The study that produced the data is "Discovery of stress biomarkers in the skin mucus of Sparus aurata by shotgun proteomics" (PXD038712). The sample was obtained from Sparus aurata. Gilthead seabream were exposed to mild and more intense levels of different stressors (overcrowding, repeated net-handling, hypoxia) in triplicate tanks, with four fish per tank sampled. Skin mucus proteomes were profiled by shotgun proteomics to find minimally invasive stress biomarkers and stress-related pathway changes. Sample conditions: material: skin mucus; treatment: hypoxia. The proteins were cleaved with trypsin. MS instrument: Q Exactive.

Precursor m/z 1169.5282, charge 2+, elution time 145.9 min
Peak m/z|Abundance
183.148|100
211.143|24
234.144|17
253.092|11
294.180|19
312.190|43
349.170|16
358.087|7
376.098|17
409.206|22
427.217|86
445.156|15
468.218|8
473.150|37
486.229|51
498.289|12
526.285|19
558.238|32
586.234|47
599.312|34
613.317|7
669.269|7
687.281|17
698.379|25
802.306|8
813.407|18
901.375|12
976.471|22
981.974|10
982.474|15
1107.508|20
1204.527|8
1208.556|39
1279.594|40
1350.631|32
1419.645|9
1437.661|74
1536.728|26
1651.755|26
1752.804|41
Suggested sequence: C[+39.9949]TMPITDVSAATMYDVLHDSK (medium)
Neutral mass: 2337.042 Da
Interpreted peaks: 183.148 internal PI-CO, 427.217 internal PITD, 1437.661 y13, 486.229 y4, 586.234 b5, 312.190 internal PIT, 1752.804 y16, 1279.594 y11, 1208.556 y10, 473.150 b4, 599.312 y5, 1350.631 y12, 558.238 a5, 1651.755 y15, 1536.728 y14, 698.379 y6, 211.143 internal PI, 976.471 y8, 1107.508 y9, 526.285 internal PITDV, 294.180 internal PIT-H2O, 813.407 y7, 687.281 b6, 376.098 b3, 234.144 y2, 349.170 y3, 445.156 a4, 982.474 y18++ 13C, 901.375 b8, 253.092 internal HD, 981.974 y18++, 1419.645 y13-H2O, 802.306 b7, 468.218 y4-H2O, 669.269 b6-H2O, 613.317 internal PITDVS, 358.087 b3-H2O